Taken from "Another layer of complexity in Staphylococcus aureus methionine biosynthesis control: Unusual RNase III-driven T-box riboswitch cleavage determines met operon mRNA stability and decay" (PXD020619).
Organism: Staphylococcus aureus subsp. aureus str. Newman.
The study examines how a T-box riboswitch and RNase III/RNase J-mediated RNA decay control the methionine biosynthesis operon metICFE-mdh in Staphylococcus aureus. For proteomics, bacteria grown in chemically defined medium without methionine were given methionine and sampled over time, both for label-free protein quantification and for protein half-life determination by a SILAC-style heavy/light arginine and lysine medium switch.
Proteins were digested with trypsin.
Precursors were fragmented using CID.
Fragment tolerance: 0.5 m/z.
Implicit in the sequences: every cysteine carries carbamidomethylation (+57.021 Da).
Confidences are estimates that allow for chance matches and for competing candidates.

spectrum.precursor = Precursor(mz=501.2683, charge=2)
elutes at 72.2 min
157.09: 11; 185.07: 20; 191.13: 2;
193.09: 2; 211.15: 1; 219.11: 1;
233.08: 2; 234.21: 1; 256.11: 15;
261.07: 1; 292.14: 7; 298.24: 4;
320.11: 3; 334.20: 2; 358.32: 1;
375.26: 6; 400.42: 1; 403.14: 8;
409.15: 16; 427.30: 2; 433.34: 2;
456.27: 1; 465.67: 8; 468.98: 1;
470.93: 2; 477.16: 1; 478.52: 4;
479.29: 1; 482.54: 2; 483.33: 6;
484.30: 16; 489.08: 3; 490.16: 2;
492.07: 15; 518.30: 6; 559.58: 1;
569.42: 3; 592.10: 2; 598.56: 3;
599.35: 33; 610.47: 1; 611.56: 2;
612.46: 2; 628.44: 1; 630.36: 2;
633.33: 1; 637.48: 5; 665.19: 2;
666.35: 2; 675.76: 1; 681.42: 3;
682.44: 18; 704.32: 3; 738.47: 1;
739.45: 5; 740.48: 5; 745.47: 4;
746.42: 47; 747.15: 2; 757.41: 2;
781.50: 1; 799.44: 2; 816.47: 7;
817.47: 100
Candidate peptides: {"ALAFDGEIR[Label:13C(6)15N(4)]": "99%"}
Formula: C38[13C]6H70N8[15N]4O14 | Share of listed intensity explained: 69% | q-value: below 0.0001 | Protein's organism: Staphylococcus aureus | Order taken from the database: A1-L2, I8-R9
Identified fragments: 157.09 -> a2; 185.07 -> y1 or b2; 256.11 -> b3; 298.24 -> y2; 375.26 -> a4; 403.14 -> b4; 409.15 -> y7 2+ or y3-H2O; 427.30 -> y3; 484.30 -> y4; 492.07 -> prec-H2O 2+; 518.30 -> b5; 599.35 -> y5; 704.32 -> b7; 746.42 -> y6; 817.47 -> y7